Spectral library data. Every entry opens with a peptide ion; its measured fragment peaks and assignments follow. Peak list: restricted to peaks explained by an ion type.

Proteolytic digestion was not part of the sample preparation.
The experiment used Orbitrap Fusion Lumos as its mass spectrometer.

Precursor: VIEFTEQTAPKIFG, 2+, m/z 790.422
  120.080 | 0.262 (imm. F)
  185.164 | 0.816 (a2)
  213.159 | 0.533 (b2)
  223.106 | 0.169 (y2)
  226.154 | 0.314 (int PK)
  249.124 | 0.054 (int FT)
  339.237 | 0.134 (int PKI)
  342.200 | 0.338 (b3)
  410.273 | 0.079 (int APKI)
  486.307 | 0.093 (int PKIF)
  489.273 | 0.093 (b4)
  561.337 | 0.911 (y5)
  632.374 | 0.169 (y6)
  733.421 | 0.161 (y7)
  844.458 | 0.128 (y8-17)
  972.515 | 0.112 (y9-18)
  990.520 | 0.334 (y9)
  1001.481 | 0.135 (b9-18)
  1091.573 | 0.724 (y10)
  1238.638 | 0.559 (y11)
  1357.728 | 0.151 (b12)
  1367.681 | 1.000 (y12)
Probability: 99%